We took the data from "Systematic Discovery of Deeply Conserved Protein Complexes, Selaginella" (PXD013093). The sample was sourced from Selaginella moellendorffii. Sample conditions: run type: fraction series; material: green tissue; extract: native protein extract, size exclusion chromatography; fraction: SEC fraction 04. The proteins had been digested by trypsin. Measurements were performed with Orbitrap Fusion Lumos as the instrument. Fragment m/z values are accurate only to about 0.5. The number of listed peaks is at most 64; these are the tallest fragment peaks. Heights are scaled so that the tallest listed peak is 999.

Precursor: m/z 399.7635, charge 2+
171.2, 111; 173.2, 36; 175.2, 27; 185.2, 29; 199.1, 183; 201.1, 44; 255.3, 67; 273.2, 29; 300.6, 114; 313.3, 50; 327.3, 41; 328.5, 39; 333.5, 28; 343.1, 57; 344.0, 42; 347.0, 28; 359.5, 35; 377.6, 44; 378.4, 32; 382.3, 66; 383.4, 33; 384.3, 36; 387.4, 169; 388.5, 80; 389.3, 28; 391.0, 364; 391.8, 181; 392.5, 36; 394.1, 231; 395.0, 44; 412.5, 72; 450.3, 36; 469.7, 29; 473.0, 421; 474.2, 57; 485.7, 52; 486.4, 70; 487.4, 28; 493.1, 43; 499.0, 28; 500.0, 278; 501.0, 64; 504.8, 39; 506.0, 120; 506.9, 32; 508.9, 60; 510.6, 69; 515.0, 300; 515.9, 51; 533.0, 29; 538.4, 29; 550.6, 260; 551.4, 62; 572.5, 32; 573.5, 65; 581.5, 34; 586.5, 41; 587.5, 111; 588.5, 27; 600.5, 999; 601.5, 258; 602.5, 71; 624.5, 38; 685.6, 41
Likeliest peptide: VVNVVLR [likely, 75%] / anything else [long shot, 25%]
Explained peaks: 171.2 -> a(2) | 175.2 -> y(1) | 199.1 -> b(2) | 313.3 -> b(3) | 387.4 -> y(3) | 391.0 -> parent-H2O^2 | 412.5 -> b(4) | 486.4 -> y(4) | 487.4 -> y(4) 13C | 600.5 -> y(5) | 601.5 -> y(5) 13C | 624.5 -> b(6)